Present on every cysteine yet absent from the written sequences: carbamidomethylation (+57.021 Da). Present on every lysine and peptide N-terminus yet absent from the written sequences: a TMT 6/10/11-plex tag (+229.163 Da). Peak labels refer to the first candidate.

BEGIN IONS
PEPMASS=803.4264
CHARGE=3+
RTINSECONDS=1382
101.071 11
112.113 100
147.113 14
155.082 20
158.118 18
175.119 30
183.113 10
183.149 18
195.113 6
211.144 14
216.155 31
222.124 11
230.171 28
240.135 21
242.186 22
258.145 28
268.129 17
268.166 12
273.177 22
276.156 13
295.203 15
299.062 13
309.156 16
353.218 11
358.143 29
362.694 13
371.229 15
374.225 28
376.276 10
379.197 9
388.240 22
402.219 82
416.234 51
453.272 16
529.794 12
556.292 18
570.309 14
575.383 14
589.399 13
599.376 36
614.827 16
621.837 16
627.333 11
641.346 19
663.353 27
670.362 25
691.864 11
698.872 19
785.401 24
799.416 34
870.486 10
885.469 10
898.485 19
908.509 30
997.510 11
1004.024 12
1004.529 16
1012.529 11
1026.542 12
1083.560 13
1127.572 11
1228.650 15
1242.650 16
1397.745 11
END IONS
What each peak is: 175.119 is y1, 589.399 is y3, 295.203 is y3^2, 621.837 is y10^2, 670.362 is y11^2, 698.872 is y12^2, 416.234 is b2, 570.309 is b4, 1012.529 is b9, 388.240 is a2, 101.071 is imm(Q), 230.171 is whole tag
Peptide matches:
1. GEPGSVGAQGPPGPSGEEGKR (probable)
Modified residues: only the fixed ones; Theoretical neutral mass: 2407.2497 Da; Share of listed intensity explained: 20%; Cleavages seen: 7 of 20; Protein: Collagen alpha-2(I) chain (Col1a2, Q01149); Location: 367-387; Measured neutral mass: 2407.257 Da

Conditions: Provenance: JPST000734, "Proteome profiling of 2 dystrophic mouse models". Sample origin: Mus musculus. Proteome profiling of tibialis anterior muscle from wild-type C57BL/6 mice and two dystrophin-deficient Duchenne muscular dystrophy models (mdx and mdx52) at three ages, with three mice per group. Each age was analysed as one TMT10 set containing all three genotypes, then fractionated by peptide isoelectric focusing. Recorded for this sample: strain: C57BL/6 background; material: tibialis anterior muscle; health: mixed: healthy and Duchenne muscular dystrophy models; time: 16 weeks of age; multiplexed genotypes: wild type, mdx, mdx52 (3 mice each); fraction: IEF fraction 65. Protease: trypsin. For these measurements the instrument was Q Exactive and fragmentation was done by HCD.